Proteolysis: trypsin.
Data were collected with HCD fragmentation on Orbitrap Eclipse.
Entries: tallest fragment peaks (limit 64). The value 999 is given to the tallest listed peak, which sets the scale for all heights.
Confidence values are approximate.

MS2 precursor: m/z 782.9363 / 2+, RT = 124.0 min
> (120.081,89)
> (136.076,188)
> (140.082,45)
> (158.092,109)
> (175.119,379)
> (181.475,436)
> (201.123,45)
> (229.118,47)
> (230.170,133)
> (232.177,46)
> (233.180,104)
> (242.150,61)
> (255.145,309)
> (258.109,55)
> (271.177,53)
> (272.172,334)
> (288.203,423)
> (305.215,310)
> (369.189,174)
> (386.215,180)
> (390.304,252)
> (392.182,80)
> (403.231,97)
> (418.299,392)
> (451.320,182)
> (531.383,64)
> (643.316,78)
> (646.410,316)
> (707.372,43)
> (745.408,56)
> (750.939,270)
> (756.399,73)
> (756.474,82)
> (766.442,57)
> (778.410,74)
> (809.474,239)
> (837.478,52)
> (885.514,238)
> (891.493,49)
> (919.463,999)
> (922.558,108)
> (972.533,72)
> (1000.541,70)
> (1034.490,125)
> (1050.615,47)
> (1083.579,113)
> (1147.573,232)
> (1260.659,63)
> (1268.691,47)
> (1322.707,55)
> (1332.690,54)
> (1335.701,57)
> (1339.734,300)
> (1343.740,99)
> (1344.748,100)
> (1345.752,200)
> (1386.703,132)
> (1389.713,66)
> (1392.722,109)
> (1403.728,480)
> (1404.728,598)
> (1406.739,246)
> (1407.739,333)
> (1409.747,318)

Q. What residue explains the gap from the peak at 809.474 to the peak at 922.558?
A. Observed difference: 113.084. Matching residue: leucine or isoleucine (L/I). Residue mass: 113.084.

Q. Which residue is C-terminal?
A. Arginine, R.

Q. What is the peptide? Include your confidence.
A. {"(+304.21)-LLDYLQENPR": 0.99}

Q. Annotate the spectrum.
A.
- immonium Y, 136.08
- y1-NH3, 158.09
- y1, 175.12
- LD-CO internal, 201.12
- LD internal, 229.12
- LQ internal, 242.15
- y2-NH3, 255.15
- QE internal, 258.11
- y2, 272.17
- tag ion, 305.22
- y3-NH3, 369.19
- y3, 386.22
- a1, 390.30
- LDY internal, 392.18
- b1, 418.30
- b2, 531.38
- y5, 643.32
- b3, 646.41
- y6, 756.40
- b4, 809.47
- y7, 919.46
- b5, 922.56
- y8, 1034.49
- b6, 1050.62
- y9, 1147.57

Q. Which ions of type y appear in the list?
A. y1, y2, y3, y5, y6, y7, y8 and y9.